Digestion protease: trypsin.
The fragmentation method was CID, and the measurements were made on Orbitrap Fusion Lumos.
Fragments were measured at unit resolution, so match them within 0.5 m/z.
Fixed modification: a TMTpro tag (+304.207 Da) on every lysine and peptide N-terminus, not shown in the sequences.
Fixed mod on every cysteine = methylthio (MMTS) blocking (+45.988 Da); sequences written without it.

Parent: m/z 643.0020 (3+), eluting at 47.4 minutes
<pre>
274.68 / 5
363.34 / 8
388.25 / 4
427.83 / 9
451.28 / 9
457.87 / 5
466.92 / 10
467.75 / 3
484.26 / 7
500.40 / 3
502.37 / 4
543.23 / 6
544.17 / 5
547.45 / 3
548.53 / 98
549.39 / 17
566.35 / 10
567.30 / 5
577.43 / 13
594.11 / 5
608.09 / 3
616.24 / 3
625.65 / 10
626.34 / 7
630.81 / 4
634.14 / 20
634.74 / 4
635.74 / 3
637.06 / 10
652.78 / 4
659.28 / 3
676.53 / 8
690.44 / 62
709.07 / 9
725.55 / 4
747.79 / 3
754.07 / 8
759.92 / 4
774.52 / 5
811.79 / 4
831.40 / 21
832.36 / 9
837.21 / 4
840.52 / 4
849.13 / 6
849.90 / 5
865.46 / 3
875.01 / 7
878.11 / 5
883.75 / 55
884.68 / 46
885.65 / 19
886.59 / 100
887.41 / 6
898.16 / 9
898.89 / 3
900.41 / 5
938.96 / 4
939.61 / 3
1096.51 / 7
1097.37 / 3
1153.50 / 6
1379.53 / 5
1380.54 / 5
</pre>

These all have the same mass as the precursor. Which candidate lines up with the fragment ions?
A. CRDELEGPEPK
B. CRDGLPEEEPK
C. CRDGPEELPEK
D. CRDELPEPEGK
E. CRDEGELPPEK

The answer is A. Matched b and y ion counts: 16 for A, 9 for B, 5 for C, 7 for D and 10 for E.

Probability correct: 0.99
Assignments:
y2^2+ 274.68
b3^2+ 363.34
b4^2+ 427.83
y1 451.28
b5^2+ 484.26
y2 548.53
y2 iso1 549.39
b7^2+ 577.43
b8^2+ 625.65
p-H2O^3+ 637.06
b9^2+ 690.44
y4 774.52
y5 831.40
y5 iso1 832.36
b6 1096.51
b6 iso1 1097.37
b7 1153.50
b9 1379.53
b9 iso1 1380.54